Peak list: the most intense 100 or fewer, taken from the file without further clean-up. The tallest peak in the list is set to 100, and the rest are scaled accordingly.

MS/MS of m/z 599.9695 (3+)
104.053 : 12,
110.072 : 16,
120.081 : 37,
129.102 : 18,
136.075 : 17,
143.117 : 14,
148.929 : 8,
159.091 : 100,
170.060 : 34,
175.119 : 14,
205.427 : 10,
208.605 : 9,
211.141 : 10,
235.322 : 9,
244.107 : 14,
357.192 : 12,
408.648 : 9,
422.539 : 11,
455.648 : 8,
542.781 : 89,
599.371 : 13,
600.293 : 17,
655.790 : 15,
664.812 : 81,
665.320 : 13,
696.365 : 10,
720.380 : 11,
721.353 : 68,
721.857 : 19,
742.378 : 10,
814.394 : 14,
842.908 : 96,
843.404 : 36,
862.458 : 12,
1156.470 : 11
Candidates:
1) LGWLEDGRELGYAYR | near certain, 99%
Mods: none
Chemical formula: C82H120N22O24
Bonds covered: 7 of 14
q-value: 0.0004
Source protein: Peroxisomal acyl-coenzyme A oxidase 2 (ACOX2, Q99424)
Residues: 94-108
Organism: Homo sapiens
Observed mass: 1796.887 Da
Annotation: 136.075 (imm. Y); 143.117 (a2); 159.091 (imm. W); 175.119 (y1); 244.107 (int. GW); 357.192 (b3); 542.781 (y9++); 664.812 (y11++); 721.353 (y12++); 721.857 (y12++ isotope); 742.378 (y6); 814.394 (y13++); 842.908 (y14++); 843.404 (y14++ isotope)

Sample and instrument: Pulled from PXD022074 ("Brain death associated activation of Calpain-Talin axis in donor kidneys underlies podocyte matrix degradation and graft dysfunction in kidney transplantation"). Taxonomy: Homo sapiens. Conditions of this sample: run type: fraction series; material: kidney cortex biopsy, pooled; fraction: gel slice 11. Digestion enzyme: trypsin. Measurements were performed with Q Exactive HF as the instrument.